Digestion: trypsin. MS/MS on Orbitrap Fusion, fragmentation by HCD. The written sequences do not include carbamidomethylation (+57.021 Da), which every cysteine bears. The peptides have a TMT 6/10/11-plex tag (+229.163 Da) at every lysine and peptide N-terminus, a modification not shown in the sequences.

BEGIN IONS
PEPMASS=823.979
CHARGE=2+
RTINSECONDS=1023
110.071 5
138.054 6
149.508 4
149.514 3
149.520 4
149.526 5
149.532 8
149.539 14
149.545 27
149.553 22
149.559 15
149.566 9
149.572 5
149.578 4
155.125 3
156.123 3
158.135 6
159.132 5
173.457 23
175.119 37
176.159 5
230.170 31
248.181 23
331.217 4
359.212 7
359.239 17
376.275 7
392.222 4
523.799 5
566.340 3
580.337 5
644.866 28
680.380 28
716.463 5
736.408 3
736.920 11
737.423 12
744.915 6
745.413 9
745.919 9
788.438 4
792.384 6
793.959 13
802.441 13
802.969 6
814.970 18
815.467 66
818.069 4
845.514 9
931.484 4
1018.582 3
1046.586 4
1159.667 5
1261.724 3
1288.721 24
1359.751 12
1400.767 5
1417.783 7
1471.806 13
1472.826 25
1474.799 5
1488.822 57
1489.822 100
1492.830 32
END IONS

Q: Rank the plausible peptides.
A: EKENSLEAIR (prob. 0.99)

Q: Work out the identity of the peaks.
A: y1 = 175.119, cleaved tag = 230.170, a1 = 331.217, b1 = 359.212, y3 = 359.239, b5^2 = 523.799, b6^2 = 580.337, b7^2 = 644.866, b8^2 = 680.380, b2 = 716.463, b9^2 = 736.920, b9^2 iso1 = 737.423, y7 = 802.441, p-H2O^2 = 814.970, p-NH3^2 = 815.467, b3 = 845.514, y8 = 931.484, b5 = 1046.586, b6 = 1159.667, b7 = 1288.721, b8 = 1359.751, b9 = 1472.826

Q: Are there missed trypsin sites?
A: 1 missed, following K2.

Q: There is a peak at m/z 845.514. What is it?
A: The signal at m/z 845.514 is annotated b3: the first 3 residues (EKE), charge 1+.

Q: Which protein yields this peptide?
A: CAP-Gly domain-containing linker protein 1 (CLIP1, P30622), residues 705 to 714.

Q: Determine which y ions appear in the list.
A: y1, y3, y7 and y8.